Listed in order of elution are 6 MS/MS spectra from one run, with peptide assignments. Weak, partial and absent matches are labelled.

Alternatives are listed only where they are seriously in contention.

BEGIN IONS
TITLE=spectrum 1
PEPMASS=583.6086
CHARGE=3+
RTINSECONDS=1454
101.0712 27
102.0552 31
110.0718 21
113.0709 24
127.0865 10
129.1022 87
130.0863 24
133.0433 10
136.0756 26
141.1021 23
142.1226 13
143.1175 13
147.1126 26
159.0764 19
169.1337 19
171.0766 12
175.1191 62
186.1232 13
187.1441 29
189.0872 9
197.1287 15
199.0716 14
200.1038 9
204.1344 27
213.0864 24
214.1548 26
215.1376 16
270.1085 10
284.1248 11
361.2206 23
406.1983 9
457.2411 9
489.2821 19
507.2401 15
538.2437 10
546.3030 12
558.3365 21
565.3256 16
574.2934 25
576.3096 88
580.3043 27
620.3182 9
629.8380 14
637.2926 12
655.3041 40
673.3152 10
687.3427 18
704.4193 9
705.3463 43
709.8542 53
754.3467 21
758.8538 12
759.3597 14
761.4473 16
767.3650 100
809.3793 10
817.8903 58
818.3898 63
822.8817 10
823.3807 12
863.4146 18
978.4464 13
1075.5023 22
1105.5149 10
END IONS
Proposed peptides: {"ESNDKVPDGTESQSVR via the M+1 peak": 0.99}
Organism: Equus caballus
Identified fragments: {"imm. Q": 101.0712, "a1+": 102.0552, "y1+": 175.1191, "a2+": 189.0872, "b2-H2O+": 199.0716, "internal PDG": 270.1085, "y3+": 361.2206, "internal NDKV": 457.2411, "y4+": 489.2821, "y5+": 576.3096, "b6-H2O+": 655.3041, "b6+": 673.3152, "y6-H2O+": 687.3427, "y6+": 705.3463, "y8+": 863.4146, "y9+": 978.4464, "y10+": 1075.5023}

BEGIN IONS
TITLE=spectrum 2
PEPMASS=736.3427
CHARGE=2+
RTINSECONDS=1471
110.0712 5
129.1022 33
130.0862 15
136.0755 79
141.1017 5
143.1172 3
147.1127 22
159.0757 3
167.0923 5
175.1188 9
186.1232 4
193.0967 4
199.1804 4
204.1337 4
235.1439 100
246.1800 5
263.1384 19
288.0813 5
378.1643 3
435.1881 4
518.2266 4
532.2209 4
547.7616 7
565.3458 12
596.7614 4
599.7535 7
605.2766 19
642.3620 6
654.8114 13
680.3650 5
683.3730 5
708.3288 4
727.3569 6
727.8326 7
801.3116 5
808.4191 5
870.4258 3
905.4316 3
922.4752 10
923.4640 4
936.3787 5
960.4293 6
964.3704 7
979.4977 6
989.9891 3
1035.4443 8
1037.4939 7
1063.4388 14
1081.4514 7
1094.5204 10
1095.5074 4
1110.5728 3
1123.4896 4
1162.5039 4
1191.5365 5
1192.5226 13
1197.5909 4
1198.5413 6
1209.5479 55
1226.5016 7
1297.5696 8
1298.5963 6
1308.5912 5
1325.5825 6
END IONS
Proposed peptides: {"YVDD[Carbamidomethyl]NQDRYVK": 0.70, "none of these": 0.30}
Identified fragments: {"y1-H2O+": 129.1022, "y1-NH3+": 130.0862, "imm. Y": 136.0755, "y1+": 147.1127, "a2+": 235.1439, "y2+": 246.1800, "b2+": 263.1384, "internal DD[Carbamidomethyl]": 288.0813, "b3+": 378.1643, "b8++": 532.2209, "y8++": 547.7616, "y4+": 565.3458, "y9-NH3++": 596.7614, "y9++": 605.2766, "y10++": 654.8114, "y5+": 680.3650, "p-NH3++": 727.8326, "y6+": 808.4191, "y7+": 922.4752, "a8+": 1035.4443, "b8+": 1063.4388, "y8+": 1094.5204, "y9-H2O+": 1191.5365, "y9-NH3+": 1192.5226, "y9+": 1209.5479, "b9+": 1226.5016, "a10+": 1297.5696, "b10+": 1325.5825}

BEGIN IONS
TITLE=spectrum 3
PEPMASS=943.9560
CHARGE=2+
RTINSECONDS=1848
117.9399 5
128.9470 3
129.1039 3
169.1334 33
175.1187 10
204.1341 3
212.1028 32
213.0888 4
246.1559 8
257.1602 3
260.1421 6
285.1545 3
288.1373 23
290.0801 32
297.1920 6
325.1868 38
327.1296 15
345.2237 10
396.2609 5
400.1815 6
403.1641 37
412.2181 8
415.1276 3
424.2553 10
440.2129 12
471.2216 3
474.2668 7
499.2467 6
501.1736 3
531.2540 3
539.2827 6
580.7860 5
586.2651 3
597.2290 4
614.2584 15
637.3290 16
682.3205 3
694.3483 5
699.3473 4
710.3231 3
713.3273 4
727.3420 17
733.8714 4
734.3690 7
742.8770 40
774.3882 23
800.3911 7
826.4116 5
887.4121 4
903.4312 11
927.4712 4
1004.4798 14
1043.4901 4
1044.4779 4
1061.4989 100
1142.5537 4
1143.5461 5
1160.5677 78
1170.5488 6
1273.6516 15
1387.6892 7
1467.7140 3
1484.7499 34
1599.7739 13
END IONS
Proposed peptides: {"[Carbamyl]-IMDPNIVGTEHYEVAR": 0.30, "none of these": 0.70}
Identified fragments: {"a1+": 129.1039, "y1+": 175.1187, "internal PN": 212.1028, "internal DP": 213.0888, "y2+": 246.1559, "a2+": 260.1421, "b2+": 288.1373, "internal PNI": 325.1868, "internal DPN": 327.1296, "y3+": 345.2237, "b3+": 403.1641, "internal PNIV": 424.2553, "internal DPNI": 440.2129, "y4+": 474.2668, "y9++": 531.2540, "y10++": 580.7860, "a5+": 586.2651, "b5-NH3+": 597.2290, "b5+": 614.2584, "y5+": 637.3290, "y12++": 694.3483, "a6+": 699.3473, "b6-NH3+": 710.3231, "b6+": 727.3420, "y13-H2O++": 733.8714, "y13-NH3++": 734.3690, "y13++": 742.8770, "y6+": 774.3882, "y14++": 800.3911, "b7+": 826.4116, "y7+": 903.4312, "y8+": 1004.4798, "y9-H2O+": 1043.4901, "y9-NH3+": 1044.4779, "y9+": 1061.4989, "y10-H2O+": 1142.5537, "y10-NH3+": 1143.5461, "y10+": 1160.5677, "y11+": 1273.6516, "y12+": 1387.6892, "y13-NH3+": 1467.7140, "y13+": 1484.7499, "y14+": 1599.7739}

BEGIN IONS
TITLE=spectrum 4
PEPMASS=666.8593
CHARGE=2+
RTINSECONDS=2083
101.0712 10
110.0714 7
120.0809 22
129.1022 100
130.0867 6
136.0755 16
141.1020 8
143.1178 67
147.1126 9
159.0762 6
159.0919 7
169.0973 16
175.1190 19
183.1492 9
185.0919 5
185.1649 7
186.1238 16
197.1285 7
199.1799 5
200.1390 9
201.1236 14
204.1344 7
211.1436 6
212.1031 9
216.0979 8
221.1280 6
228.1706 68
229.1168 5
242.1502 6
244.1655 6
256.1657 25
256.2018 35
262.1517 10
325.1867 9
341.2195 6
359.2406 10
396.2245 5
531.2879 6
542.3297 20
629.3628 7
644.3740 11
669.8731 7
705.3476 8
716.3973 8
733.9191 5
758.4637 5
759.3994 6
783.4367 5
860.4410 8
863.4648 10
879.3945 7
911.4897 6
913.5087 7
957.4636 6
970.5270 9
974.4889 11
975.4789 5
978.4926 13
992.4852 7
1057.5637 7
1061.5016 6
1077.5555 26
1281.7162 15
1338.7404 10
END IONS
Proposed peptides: {"[Carbamidomethyl]-VVVDFSSPNIAK": 0.65, "none of these": 0.35}
Identified fragments: {"imm. F": 120.0809, "a1+": 129.1022, "y1-NH3+": 130.0867, "y1+": 147.1126, "y2-H2O+": 200.1390, "y2-NH3+": 201.1236, "a2+": 228.1706, "b2+": 256.1657, "internal PNI": 325.1867, "internal PNIA": 396.2245, "y5+": 542.3297, "y6+": 629.3628, "y7+": 716.3973, "y8+": 863.4648, "y9+": 978.4926, "y10+": 1077.5555}

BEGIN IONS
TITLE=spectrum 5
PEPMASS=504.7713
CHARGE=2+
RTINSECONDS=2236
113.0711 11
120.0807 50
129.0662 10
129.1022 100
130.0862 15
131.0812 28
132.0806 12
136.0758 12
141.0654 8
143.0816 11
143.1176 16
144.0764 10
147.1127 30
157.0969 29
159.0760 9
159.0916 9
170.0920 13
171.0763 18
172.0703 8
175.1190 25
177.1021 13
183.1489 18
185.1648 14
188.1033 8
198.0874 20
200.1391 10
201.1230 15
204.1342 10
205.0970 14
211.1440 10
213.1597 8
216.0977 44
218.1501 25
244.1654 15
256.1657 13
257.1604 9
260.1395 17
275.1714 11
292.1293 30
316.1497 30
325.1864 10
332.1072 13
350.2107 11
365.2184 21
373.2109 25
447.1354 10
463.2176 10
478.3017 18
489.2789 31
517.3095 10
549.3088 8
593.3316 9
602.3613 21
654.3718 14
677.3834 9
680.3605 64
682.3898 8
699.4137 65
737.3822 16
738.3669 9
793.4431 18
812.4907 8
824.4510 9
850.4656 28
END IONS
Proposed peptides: {"[Carbamidomethyl]-TGISDLFAK": 0.85, "none of these": 0.15}
Organism: Equus caballus
Identified fragments: {"imm. F": 120.0807, "y1-H2O+": 129.1022, "y1-NH3+": 130.0862, "a1+": 131.0812, "y1+": 147.1127, "b1+": 159.0760, "a2+": 188.1033, "b2-H2O+": 198.0874, "y2-H2O+": 200.1391, "y2-NH3+": 201.1230, "b2+": 216.0977, "y2+": 218.1501, "internal ISD": 316.1497, "y3+": 365.2184, "internal SDLF": 463.2176, "y4+": 478.3017, "y5+": 593.3316, "y6+": 680.3605, "y7+": 793.4431, "y8+": 850.4656}

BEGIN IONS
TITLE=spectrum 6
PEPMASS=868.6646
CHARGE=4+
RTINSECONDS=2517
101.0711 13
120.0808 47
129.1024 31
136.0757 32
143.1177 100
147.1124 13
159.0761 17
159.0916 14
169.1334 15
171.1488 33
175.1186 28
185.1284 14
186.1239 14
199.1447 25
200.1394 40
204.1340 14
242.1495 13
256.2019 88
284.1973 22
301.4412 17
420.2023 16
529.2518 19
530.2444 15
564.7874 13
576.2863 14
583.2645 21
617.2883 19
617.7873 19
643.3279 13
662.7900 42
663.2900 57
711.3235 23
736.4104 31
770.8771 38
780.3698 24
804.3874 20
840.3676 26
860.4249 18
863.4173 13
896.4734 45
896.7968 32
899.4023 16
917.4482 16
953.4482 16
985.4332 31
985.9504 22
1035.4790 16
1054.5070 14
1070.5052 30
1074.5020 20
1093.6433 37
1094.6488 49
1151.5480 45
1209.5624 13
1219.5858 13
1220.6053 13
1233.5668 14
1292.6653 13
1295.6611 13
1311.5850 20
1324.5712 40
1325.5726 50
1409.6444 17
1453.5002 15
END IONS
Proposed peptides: unknown

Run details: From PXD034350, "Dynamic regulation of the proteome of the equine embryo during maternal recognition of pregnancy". In terms of species, the sample is from Equus caballus. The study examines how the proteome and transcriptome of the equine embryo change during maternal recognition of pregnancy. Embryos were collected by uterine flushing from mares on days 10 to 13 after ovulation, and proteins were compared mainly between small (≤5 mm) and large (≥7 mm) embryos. Experimental condition: material: embryo (conceptus). The digesting enzyme was trypsin. Instrument = Q Exactive HF; fragmentation = HCD.